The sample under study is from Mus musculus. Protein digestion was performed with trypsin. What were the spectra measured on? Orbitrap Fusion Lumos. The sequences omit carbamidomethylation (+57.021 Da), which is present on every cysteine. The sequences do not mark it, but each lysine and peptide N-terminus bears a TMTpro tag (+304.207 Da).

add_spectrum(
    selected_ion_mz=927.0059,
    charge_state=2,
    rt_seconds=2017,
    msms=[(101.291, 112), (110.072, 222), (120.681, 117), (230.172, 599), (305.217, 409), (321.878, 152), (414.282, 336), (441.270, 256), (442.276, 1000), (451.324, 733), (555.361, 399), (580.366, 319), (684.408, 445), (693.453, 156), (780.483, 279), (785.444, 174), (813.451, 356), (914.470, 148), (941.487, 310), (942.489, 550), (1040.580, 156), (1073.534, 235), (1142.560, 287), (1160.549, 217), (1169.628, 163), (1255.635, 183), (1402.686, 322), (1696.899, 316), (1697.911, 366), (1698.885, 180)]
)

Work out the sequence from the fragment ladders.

The precursor is at m/z 927.0059, its charge is 2+, and its neutral mass is 1851.997 Da.

Beginning at water plus a proton (19.018), read the y ions from the C-terminus:
y1 451.324: +432.306 = K(+304.21)
y2 580.366: +129.042 = E
y3 693.453: +113.087 = L/I
y4 780.483: +87.030 = S
y6 1040.580: +260.097 = possibly E + M, or P + Y
y7 1169.628: +129.048 = E
Subtract the last y ion from the whole peptide (MH+): 683.38 = a gap of unknown composition

b series read N-terminus first; origin at a proton (1.007):
b1 442.276: +441.269 = H with the terminal +304.21
b2 555.361: +113.085 = L/I
b3 684.408: +129.047 = E
b4 813.451: +129.043 = E
b5 942.489: +129.038 = E
b6 1073.534: +131.045 = M
b7 1160.549: +87.015 = S
b9 1402.686: +242.137 = possibly E + L/I
Final b -> MH+ less water: 432.31 = K(+304.21)

Peptide match HLEEEMSLEK; calc. mass 1851.990 Da. The mass differences alone cannot distinguish L from I.

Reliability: very high
What each peak is:
442.276 b1+
451.324 y1+
942.489 b5+
684.408 b3+
305.217 intact tag
555.361 b2+
813.451 b4+
414.282 a1+
1402.686 b9+
580.366 y2+
1142.560 b7-H2O+
780.483 y4+
1073.534 b6+
110.072 immonium H
1160.549 b7+
1255.635 b8-H2O+
1169.628 y7+
693.453 y3+
1040.580 y6+